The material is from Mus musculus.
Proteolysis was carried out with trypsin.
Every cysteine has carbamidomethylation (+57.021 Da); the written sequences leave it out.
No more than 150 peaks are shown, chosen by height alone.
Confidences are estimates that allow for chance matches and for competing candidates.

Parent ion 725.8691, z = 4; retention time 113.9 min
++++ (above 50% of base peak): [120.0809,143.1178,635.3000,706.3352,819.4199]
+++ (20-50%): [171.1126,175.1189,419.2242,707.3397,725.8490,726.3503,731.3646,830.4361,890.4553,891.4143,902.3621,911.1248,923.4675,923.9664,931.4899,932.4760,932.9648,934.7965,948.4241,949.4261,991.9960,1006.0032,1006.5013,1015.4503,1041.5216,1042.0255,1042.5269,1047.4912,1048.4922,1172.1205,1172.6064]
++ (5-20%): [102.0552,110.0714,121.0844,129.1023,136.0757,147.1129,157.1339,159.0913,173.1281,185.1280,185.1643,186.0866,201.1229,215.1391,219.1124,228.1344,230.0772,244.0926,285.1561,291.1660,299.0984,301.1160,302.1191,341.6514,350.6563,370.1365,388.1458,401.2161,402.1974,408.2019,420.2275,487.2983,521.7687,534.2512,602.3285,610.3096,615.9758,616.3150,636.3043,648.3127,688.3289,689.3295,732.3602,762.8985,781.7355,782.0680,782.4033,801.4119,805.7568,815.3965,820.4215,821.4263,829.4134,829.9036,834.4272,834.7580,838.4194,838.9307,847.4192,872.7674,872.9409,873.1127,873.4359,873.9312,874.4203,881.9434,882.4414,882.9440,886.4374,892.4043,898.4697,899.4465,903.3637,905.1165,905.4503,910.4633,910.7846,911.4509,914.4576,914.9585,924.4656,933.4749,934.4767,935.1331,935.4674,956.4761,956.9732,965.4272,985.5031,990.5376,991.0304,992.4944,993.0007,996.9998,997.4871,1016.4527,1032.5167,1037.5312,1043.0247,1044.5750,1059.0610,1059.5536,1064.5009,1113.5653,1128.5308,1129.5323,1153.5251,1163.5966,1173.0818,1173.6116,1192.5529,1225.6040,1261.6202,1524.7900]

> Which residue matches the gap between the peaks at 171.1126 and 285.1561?
The spacing of 114.0435 matches asparagine (N), whose residue mass is 114.0429.

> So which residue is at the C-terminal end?
Lysine, written K.

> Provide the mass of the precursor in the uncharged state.
Subtract 1.00728 from the m/z and multiply the result by 4: 2899.447 Da.

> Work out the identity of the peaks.
102.06 immonium E | 110.07 immonium H | 120.08 immonium F | 121.08 immonium F M+1 | 129.10 y1-H2O | 143.12 a2 | 147.11 y1 | 157.13 int. AL-CO | 171.11 b2 | 173.13 int. LS-CO | 185.13 int. AL | 186.09 int. AN | 201.12 int. LS | 219.11 int. FA | 230.08 int. ND | 244.09 int. DQ | 285.16 b3 | 291.17 y3 | 301.12 int. AND | 388.15 int. ANDS | 401.22 y4-H2O | 402.20 y4-NH3 | 419.22 y4 | 420.23 y4 M+1 | 534.25 y5 | 635.30 y6 | 636.30 y6 M+1 | 688.33 y7-H2O | 689.33 y7-H2O M+1 | 706.34 y7 | 707.34 y7 M+1 | 781.74 y22 3+ | 801.41 y8-H2O | 819.42 y8 | 820.42 y8 M+1 | 821.43 y8 M+2 | 834.43 y24 3+ | 834.76 y24 3+ M+1 | 838.42 b16 2+ | 872.77 y25 3+ | 872.94 b17-H2O 2+ | 873.44 y9-NH3 | 881.94 b17 2+ | 882.44 b17 2+ M+1 | 882.94 b17 2+ M+2 | 890.46 y9 | 898.47 y17 2+ | 910.78 y26 3+ | 911.12 y26 3+ M+1 | 923.47 b18-H2O 2+ | 923.97 b18-H2O 2+ M+1 | 924.47 b18-H2O 2+ M+2 | 932.48 b18 2+ | 990.54 y19 2+ | 991.03 y19 2+ M+1 | 997.00 b19-H2O 2+ | 997.49 b19-NH3 2+ | 1006.00 b19 2+ | 1006.50 b19 2+ M+1 | 1032.52 b20-H2O 2+ | 1037.53 y10 | 1041.52 b20 2+ | 1042.03 b20 2+ M+1 | 1042.53 b20 2+ M+2 | 1043.02 b20 2+ M+3 | 1059.06 y20 2+ | 1059.55 y20 2+ M+1 | 1163.60 y22-NH3 2+ | 1172.12 y22 2+ | 1225.60 y12 | 1261.62 b12

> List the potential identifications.
- VANDSAPEHALRPGFLSTFALATDQGSK (prob. 0.99)
Probable co-eluting peptide: WNTDNTLGTEITVEDQLAR, 3+, precursor 726.02. Ions: 175.12 y1 | 487.30 y4 | 602.33 y5 | 731.36 y6 | 830.44 y7 | 1173.61 y10